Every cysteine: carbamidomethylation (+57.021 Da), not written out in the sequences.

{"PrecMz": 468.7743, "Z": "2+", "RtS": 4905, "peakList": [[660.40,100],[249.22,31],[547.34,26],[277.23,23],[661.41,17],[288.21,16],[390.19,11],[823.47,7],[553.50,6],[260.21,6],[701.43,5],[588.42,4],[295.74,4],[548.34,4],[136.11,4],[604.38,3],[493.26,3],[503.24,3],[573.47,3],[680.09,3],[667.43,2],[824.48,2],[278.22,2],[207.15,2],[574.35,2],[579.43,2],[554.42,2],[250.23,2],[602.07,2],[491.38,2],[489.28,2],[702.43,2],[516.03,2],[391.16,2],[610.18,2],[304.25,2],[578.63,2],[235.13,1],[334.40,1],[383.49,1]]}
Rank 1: LYLLASEK (near certain, 99%)
Modifications: none | Formula: C44H73N9O13 | Theoretical neutral mass: 935.5328 Da | Error: +1.3 ppm | Species: Bdellovibrio bacteriovorus | Precursor neutral mass: 935.534 Da | Order taken from the database: A5-S6, E7-K8
Annotation:
547.34	y5+
660.40	y6+
823.47	y7+
277.23	b2+
390.19	b3+
503.24	b4+
661.41	b6+
249.22	a2+
136.11	imm(Y)
391.16	b3+ iso1
548.34	y5+ iso1
824.48	y7+ iso1

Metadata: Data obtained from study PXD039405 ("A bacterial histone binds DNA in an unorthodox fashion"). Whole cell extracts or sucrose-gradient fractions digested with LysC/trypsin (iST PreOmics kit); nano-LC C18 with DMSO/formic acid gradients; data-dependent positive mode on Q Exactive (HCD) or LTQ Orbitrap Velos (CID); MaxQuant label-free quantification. Protease used: trypsin. Fragmentation technique: CID. Fragment tolerance: 0.5 m/z.